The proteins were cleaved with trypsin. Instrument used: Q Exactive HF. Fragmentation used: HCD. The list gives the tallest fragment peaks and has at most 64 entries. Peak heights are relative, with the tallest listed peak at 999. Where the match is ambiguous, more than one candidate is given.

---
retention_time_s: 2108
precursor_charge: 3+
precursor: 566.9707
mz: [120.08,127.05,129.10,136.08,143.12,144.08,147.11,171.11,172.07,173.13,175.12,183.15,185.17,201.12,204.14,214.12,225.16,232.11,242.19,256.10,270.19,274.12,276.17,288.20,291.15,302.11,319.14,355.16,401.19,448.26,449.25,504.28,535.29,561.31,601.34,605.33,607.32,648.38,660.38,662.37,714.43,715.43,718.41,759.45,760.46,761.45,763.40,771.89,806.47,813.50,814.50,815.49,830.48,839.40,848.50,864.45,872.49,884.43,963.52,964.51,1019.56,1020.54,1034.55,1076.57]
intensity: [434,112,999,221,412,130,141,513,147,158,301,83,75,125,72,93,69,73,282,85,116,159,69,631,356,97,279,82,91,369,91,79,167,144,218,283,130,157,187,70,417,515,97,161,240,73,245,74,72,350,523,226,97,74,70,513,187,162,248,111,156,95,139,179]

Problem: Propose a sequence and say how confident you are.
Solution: (cam)-VLSEHGFGPITTDIR (prob. 0.85)

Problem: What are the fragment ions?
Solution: a1 (129.10); y2 (288.20); imm F (120.08); y1 (175.12); y5 (605.33); a2 (242.19); y8 (872.49); y10 (1076.57); b8 (884.43); y9 (1019.56); y11 2+ (607.32); b2 (270.19); y6 (718.41); y4 (504.28); y14 2+ (771.89)